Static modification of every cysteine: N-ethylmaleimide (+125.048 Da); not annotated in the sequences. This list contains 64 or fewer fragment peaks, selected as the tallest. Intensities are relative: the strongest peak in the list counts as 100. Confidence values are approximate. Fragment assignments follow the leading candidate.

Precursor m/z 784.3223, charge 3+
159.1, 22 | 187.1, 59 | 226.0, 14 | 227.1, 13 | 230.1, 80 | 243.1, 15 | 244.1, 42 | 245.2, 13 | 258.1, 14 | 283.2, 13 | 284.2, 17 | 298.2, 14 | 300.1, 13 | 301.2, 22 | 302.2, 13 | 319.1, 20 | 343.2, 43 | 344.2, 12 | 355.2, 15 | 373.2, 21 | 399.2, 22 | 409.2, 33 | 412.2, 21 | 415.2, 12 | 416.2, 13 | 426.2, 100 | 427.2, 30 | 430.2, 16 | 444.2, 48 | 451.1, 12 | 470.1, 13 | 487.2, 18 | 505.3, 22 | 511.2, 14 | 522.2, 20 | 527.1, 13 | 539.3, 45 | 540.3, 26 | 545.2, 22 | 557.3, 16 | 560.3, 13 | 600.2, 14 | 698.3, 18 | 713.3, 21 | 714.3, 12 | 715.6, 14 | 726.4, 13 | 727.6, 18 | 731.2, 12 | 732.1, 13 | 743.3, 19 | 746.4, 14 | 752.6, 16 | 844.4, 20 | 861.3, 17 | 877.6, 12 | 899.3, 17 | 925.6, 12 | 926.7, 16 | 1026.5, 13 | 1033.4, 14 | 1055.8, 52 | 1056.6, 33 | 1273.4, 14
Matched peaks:
319.1 y3+
505.3 y5+
230.1 b2+
343.2 b3+
444.2 b4+
557.3 b5+
743.3 b6+
844.4 b7+
430.2 y4-H2O+
487.2 y5-H2O+
1273.4 y13-H2O+
426.2 b4-H2O+
539.3 b5-H2O+
726.4 b6-NH3+
416.2 a4+
159.1 imm(W)
427.2 b4-H2O+ isotope
Potential peptides:
1. DNLTLWTSENQGDEGDAGEGEN (90%)
Intensity explained: 38%
Bonds covered: 8 of 21
Neutral mass: 2349.945 Da
Order not fixed by the main ion series: D1-N2, S8-A17, G18-E19, G20-N22

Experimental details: Species listed for the study: Homo sapiens and Mus musculus. Sample details: extract: in-gel tryptic digest. Proteins were cut into peptides with trypsin. The instrument in this experiment was Orbitrap Fusion Lumos; ions were fragmented by HCD. Fragments were measured at unit resolution, so match them within 0.5 m/z.